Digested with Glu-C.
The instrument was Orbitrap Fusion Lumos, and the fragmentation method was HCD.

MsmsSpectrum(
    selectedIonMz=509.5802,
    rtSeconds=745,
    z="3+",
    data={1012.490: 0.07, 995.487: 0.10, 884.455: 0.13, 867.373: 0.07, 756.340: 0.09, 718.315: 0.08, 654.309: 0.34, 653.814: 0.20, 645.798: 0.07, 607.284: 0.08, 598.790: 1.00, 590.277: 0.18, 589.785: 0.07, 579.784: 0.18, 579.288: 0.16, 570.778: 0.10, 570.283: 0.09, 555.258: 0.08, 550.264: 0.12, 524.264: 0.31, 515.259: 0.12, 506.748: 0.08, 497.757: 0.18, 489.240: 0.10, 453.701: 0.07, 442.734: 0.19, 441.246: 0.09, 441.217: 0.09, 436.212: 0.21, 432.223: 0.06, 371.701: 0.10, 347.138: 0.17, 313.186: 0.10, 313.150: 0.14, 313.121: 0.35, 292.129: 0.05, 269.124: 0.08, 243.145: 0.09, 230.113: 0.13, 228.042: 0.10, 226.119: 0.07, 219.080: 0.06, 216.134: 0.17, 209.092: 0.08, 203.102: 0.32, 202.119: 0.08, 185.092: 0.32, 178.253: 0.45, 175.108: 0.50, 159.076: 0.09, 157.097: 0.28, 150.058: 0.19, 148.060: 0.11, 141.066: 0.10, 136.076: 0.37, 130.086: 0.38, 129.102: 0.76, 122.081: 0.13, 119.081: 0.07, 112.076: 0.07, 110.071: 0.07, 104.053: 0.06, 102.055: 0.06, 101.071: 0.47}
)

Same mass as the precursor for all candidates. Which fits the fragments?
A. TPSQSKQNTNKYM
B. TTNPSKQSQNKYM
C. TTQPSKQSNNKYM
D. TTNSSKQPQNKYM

TTQPSKQSNNKYM, candidate C.

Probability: 99%
Explained peaks:
m/z 101.07: imm. Q
m/z 104.05: imm. M
m/z 136.08: imm. Y
m/z 150.06: y1
m/z 175.11: a2
m/z 185.09: b2-H2O
m/z 202.12: TQ-CO internal
m/z 203.10: b2
m/z 216.13: SK internal
m/z 226.12: QP internal
m/z 230.11: TQ internal
m/z 243.15: NK internal
m/z 313.12: y2
m/z 313.15: b3-H2O
m/z 313.19: PSK internal
m/z 441.22: y3
m/z 441.25: QPSK internal
m/z 506.75: y8^2
m/z 550.26: y9^2
m/z 555.26: y4
m/z 589.79: y10-H2O^2
m/z 590.28: y10-NH3^2
m/z 598.79: y10^2
m/z 653.81: y11-H2O^2
m/z 654.31: y11-NH3^2
m/z 756.34: y6
m/z 867.37: y7-NH3
m/z 1012.49: y8